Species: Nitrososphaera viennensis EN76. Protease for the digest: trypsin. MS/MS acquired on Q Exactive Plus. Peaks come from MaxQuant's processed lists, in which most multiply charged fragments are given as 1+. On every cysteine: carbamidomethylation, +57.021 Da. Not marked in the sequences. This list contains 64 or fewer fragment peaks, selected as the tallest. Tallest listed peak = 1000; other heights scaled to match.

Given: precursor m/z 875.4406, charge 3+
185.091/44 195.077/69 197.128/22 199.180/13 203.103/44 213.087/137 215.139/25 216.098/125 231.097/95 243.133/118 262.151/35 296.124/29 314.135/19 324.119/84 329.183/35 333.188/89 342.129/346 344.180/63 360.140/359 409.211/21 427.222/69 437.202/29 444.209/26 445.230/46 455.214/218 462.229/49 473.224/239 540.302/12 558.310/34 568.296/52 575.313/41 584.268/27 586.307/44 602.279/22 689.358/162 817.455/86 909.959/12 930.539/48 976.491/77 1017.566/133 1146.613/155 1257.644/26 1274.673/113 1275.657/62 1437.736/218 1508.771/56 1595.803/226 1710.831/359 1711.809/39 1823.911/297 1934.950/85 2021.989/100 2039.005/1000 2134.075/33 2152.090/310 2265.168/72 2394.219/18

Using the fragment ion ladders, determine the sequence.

In neutral form, the 3+ precursor at m/z 875.4406 has a mass of 2623.300 Da.

y ladder as read from the C-terminus, with water plus a proton (19.018) as the base:
y2 262.151: +243.133 = a gap consistent with D + K, or R + S
y3 333.188: +71.037 = A
y4 462.229: +129.041 = E
y5 575.313: +113.084 = L/I
y6 689.358: +114.045 = N
y7 817.455: +128.097 = K
y8 930.539: +113.084 = L/I
y9 1017.566: +87.027 = S
y10 1146.613: +129.047 = E
y11 1274.673: +128.060 = Q
y12 1437.736: +163.063 = Y
y13 1508.771: +71.035 = A
y14 1595.803: +87.032 = S
y15 1710.831: +115.028 = D
y16 1823.911: +113.080 = L/I
y18 2039.005: +215.094 = a gap consistent with N + T, or Q + S
y19 2152.090: +113.085 = L/I
y20 2265.168: +113.078 = L/I
y21 2394.219: +129.051 = E
Gap from the last y ion to MH+: 230.09 = a gap consistent with E + T

The b-ion series, read from the N-terminus, with a start of 1.007 (one proton):
b2 231.097: +230.090 = a gap consistent with E + T, or M + V
b3 360.140: +129.043 = E
b4 473.224: +113.084 = L/I
b5 586.307: +113.083 = L/I

From these steps alone: [230.090 Da]ELL[215.094 Da]LDSAYQESLKNLEA[243.133 Da]. L is written for L/I.

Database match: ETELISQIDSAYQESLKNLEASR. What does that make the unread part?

230.090 Da is ET, whose residues add up to 230.090.
215.094 Da is SQ, whose residues add up to 215.091.
243.133 Da is SR, whose residues add up to 243.133.
Peptide mass: 2623.298 Da (calculated).

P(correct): 0.99
Annotation: 2039.01: y18; 360.14: b3; 1710.83: y15; 342.13: b3-H2O; 2152.09: y19; 1823.91: y16; 473.22: b4; 1595.80: y14; 455.21: b4-H2O; 1437.74: y12; 689.36: y6; 1146.61: y10; 213.09: b2-H2O; 1017.57: y9; 216.10: internal SQ; 243.13: internal EL; 1274.67: y11; 2021.99: y18-NH3; 231.10: b2; 333.19: y3; 817.46: y7; 1934.95: y17-NH3; 976.49: y17^2+; 2265.17: y20; 344.18: internal TEL; 1508.77: y13; 568.30: b5-H2O; 462.23: y4; 930.54: y8; 445.23: a4; 586.31: b5; 203.10: a2; 575.31: y5; 329.18: internal ISQ; 262.15: y2; 558.31: a5; 2134.08: y19-H2O; 444.21: internal SQID; 1257.64: y11-NH3; 215.14: internal EL-CO; 2394.22: y21